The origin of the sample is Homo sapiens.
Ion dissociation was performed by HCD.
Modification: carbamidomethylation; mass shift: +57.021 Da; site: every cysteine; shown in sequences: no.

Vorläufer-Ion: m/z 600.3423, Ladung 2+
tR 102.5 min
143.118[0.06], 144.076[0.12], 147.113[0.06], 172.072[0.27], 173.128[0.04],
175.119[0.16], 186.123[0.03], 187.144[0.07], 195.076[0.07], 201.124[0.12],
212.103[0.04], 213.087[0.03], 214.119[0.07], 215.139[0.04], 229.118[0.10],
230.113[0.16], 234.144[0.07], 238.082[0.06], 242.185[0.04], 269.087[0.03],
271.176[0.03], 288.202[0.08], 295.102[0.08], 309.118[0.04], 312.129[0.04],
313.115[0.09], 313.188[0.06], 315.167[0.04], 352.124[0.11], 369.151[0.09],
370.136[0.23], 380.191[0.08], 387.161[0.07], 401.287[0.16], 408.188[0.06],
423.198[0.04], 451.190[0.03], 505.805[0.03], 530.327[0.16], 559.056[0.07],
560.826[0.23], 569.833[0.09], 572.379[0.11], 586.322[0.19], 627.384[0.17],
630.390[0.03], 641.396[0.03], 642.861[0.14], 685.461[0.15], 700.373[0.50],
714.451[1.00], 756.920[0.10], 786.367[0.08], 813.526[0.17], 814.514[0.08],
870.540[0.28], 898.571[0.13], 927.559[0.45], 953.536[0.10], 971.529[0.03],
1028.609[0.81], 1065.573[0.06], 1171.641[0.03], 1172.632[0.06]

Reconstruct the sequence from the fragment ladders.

The precursor appears at m/z 600.3423 with charge 2+; its neutral mass is 1198.670 Da.

y ions, from the C-terminus, starting at water plus a proton (19.018):
y1 175.119: +156.101 = R
y2 288.202: +113.083 = L/I
y3 401.287: +113.085 = L/I
y4 530.327: +129.040 = E
y6 714.451: +184.124 = a gap that fits A + L/I (order open)
y7 813.526: +99.075 = V
y8 870.540: +57.014 = G
y9 927.559: +57.019 = G
y10 1028.609: +101.050 = T
Remainder from the last y ion to MH+: 171.07 = a gap that fits G + N (order open)

b ions read from the N-terminal end; the starting point is a proton (1.007):
b 172.072: +171.065 = a gap that fits G + N (order open)
b 387.161: +215.089 = a gap that fits N + T, or Q + S (order open)

Result: [171.065]TGGV[184.124]ELLR, incomplete where a mass is shown. Mass does not tell L from I, so L stands for either.

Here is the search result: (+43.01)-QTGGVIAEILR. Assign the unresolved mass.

(+43.01)-Q weighs 171.064, for the gap of 171.065.
IA weighs 184.121, for the gap of 184.124.
Total: 1198.667 Da calculated, 1198.670 Da from the precursor.

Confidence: near certain, 99%
Ion assignments: {"144.076": "a1", "172.072": "b1", "175.119": "y1", "214.119": "int. GGV", "271.176": "y2-17", "288.202": "y2", "312.129": "b3-18", "313.115": "b3-17", "315.167": "int. TGGV", "369.151": "b4-18", "370.136": "b4-17", "387.161": "b4", "401.287": "y3", "505.805": "y10-18(2+)", "530.327": "y4", "714.451": "y6", "813.526": "y7", "870.540": "y8", "927.559": "y9", "1028.609": "y10"}